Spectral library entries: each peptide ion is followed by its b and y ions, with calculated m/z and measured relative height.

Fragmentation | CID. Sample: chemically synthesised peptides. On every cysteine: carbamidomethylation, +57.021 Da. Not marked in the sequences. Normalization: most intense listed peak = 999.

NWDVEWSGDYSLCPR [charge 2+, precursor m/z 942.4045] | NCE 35
1054.462(999) = y9 | 1240.542(749) = y10 | 967.430(669) = y8 | 1369.584(649) = y11 | 432.202(559) = y3 |
632.318(480) = y5 | 910.409(400) = y7 | 1452.607(400) = b12 | 830.347(370) = b6 | 795.382(330) = y6 |
1612.637(300) = b13 | 917.379(270) = b7 | 1252.491(270) = b10 | 644.267(260) = b5 | 1583.679(210) = y13 |
416.156(160) = b3 | 1089.427(160) = b9 | 515.225(140) = b4 | 1468.653(140) = y12 | 545.286(130) = y4 |
272.172(110) = y2 | 885.383(110) = y14²⁺ | 1339.523(100) = b11 | 301.130(90) = b2 | 974.400(40) = b8 |
685.296(30) = y11²⁺ | 527.735(20) = y9²⁺ | 620.774(20) = y10²⁺ | 734.830(20) = y12²⁺ | 792.343(20) = y13²⁺ |
484.219(10) = y8²⁺ | 1709.690(10) = b14

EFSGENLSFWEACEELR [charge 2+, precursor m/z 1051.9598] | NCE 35
1326.564(999) = b11 | 1092.478(719) = y8 | 777.341(500) = b7 | 906.399(490) = y7 | 1239.546(440) = y9 |
706.319(250) = y5 | 1439.662(150) = y11 | 1553.705(150) = y12 | 913.904(140) = y15²⁺ | 1011.442(90) = b9 |
1197.521(90) = b10 | 1397.601(80) = b12 | 546.288(60) = y4 | 864.373(50) = b8 | 987.439(50) = y16²⁺ |
417.246(30) = y3 | 870.388(30) = y14²⁺ | 1928.801(30) = b16 | 664.257(20) = b6 | 1557.631(20) = b13 |
1686.674(20) = b14 | 1739.769(20) = y14 | 1815.717(20) = b15 | 550.214(10) = b5 | 1682.748(10) = y13

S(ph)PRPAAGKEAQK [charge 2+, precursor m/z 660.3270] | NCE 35
576.828(999) = y11²⁺ | 899.495(60) = y9 | 528.301(50) = y10²⁺ | 587.274(40) = b11²⁺ | 421.160(30) = b3 |
603.346(30) = y5 | 346.208(20) = y3 | 589.249(20) = b5 | 475.251(10) = y4

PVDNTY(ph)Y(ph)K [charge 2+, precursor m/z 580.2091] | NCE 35
963.290(999) = y6 | 531.683(839) = y7²⁺ | 848.263(390) = y5 | 527.246(360) = b5 | 312.155(190) = b3 |
734.220(190) = y4 | 633.172(180) = y3 | 1062.358(170) = y7 | 197.128(140) = b2 | 426.198(90) = b4 |
1013.305(90) = b7 | 390.142(80) = y2 | 770.276(60) = b6 | 482.148(40) = y6²⁺ | 424.635(30) = y5²⁺ |
367.614(20) = y4²⁺

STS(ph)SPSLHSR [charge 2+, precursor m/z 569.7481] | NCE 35
512.294(999) = y4 | 783.411(190) = y7 | 392.209(110) = y7²⁺ | 475.708(110) = y8²⁺ | 696.379(90) = y6 |
399.210(30) = y3 | 189.087(20) = b2 | 262.151(20) = y2 | 599.326(10) = y5 | 877.345(10) = b8

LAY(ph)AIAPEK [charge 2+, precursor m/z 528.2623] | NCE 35
871.396(999) = y7 | 444.245(589) = y4 | 373.208(529) = y3 | 612.279(300) = b5 | 683.316(300) = b6 |
471.720(270) = y8²⁺ | 499.195(270) = b4 | 428.158(190) = b3 | 942.433(190) = y8 | 628.366(160) = y6 |
185.128(140) = b2 | 557.329(120) = y5 | 314.687(40) = y6²⁺ | 909.412(40) = b8 | 276.155(10) = y2 |
780.369(10) = b7

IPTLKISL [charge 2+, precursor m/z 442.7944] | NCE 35
386.252(999) = y7²⁺ | 674.445(180) = y6 | 771.497(100) = y7 | 211.144(60) = b2 | 377.247(60) = b7²⁺ |
573.397(40) = y5 | 337.726(30) = y6²⁺ | 425.276(30) = b4 | 460.313(30) = y4 | 666.455(20) = b6 |
753.487(20) = b7 | 219.134(10) = y2 | 312.192(10) = b3

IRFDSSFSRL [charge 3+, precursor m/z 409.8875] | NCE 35
522.303(999) = y4 | 353.680(789) = b6²⁺ | 375.235(789) = y3 | 261.655(631) = y4²⁺ | 427.214(263) = b7²⁺ |
706.352(263) = b6 | 305.171(158) = y5²⁺ | 548.780(158) = b9²⁺ | 619.320(158) = b5 | 310.164(105) = b5²⁺ |
532.288(105) = b4 | 609.336(53) = y5

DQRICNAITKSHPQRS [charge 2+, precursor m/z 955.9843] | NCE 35
898.471(999) = y15²⁺ | 903.463(90) = b15²⁺ | 711.353(20) = y6 | 1200.615(20) = b10 | 834.442(10) = y14²⁺ |
858.389(10) = b7 | 940.496(10) = y8 | 1424.706(10) = b12

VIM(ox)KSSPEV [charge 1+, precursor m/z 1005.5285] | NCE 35
662.354(999) = b6 | 888.450(400) = b8 | 360.195(310) = b3 | 793.376(300) = y7 | 646.341(260) = y6 |
488.290(240) = b4 | 575.322(240) = b5 | 906.460(100) = y8 | 759.407(40) = b7 | 344.182(20) = y3

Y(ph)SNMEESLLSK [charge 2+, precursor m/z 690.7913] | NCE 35
576.152(999) = b4 | 805.430(979) = y7 | 676.388(879) = y6 | 547.345(599) = y5 | 1050.514(490) = y9 |
1147.438(470) = b9 | 936.471(460) = y8 | 331.069(310) = b2 | 569.276(300) = y10²⁺ | 347.229(270) = y3 |
460.313(250) = y4 | 834.238(250) = b6 | 1034.354(250) = b8 | 1234.470(240) = b10 | 445.112(210) = b3 |
234.145(190) = y2 | 705.195(140) = b5 | 1137.546(140) = y10 | 921.270(110) = b7 | 468.739(50) = y8²⁺ |
403.219(40) = y7²⁺ | 274.176(20) = y5²⁺

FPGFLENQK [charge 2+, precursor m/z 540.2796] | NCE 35
466.745(999) = y8²⁺ | 835.431(350) = y7 | 631.341(210) = y5 | 518.257(120) = y4 | 245.128(70) = b2 |
449.218(70) = b4 | 389.214(60) = y3 | 932.484(60) = y8 | 302.150(50) = b3 | 778.409(50) = y6 |
691.345(40) = b6 | 933.446(40) = b8 | 562.302(30) = b5 | 389.708(20) = y6²⁺ | 418.219(20) = y7²⁺

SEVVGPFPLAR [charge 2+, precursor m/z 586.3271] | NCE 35
757.436(999) = y7 | 700.414(579) = y6 | 856.504(430) = y8 | 316.150(340) = b3 | 415.219(300) = b4 |
478.290(270) = y9²⁺ | 472.240(230) = b5 | 217.082(150) = b2 | 456.293(80) = y4 | 955.572(60) = y9 |
428.756(50) = y8²⁺ | 716.361(50) = b7 | 379.221(30) = y7²⁺ | 926.498(20) = b9 | 997.535(20) = b10 |
246.156(10) = y2 | 350.711(10) = y6²⁺